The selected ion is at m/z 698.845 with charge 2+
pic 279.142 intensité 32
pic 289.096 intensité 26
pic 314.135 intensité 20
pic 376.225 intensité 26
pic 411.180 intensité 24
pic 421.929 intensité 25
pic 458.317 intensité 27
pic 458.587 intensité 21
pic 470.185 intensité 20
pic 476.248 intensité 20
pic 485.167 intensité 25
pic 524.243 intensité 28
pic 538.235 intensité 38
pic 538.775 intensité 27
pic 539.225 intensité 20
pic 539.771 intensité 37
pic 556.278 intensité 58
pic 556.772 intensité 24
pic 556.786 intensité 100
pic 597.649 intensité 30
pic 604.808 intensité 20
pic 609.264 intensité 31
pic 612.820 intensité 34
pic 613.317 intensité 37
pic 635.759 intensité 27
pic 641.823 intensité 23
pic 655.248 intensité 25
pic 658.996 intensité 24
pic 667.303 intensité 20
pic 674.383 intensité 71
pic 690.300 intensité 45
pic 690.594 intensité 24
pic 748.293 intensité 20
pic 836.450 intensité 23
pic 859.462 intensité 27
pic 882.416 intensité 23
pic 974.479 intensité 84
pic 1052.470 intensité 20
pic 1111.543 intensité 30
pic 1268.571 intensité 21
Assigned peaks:
y9: 974.479
y6: 674.383
y10²⁺: 556.278
b4: 538.235
y11²⁺ M+1: 613.317
y11²⁺: 612.820
b5: 609.264
y10: 1111.543
y8: 859.462
y4: 458.317
b8²⁺: 470.185
b9: 1052.470
Possible sequences:
- [+57.0215]-DLHDANTDLIGR (confidence 0.65)
- D[+57.0215]LHDANTDLIGR (confidence 0.20)
From protein: Monocarboxylate transporter 1 (SLC16A1, P53985) | Residues: 225-236 | Protein's organism: Homo sapiens | Measured neutral mass: 1395.675 Da

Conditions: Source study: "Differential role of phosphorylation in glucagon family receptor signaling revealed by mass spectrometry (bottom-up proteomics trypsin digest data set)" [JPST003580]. Organism(s): Homo sapiens. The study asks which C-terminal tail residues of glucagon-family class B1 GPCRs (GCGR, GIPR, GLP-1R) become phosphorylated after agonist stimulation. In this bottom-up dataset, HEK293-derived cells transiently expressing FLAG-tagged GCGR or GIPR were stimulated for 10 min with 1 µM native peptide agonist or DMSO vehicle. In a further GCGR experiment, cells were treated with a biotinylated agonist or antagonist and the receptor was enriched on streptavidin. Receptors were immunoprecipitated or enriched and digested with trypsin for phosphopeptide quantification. Proteolytic enzyme: trypsin.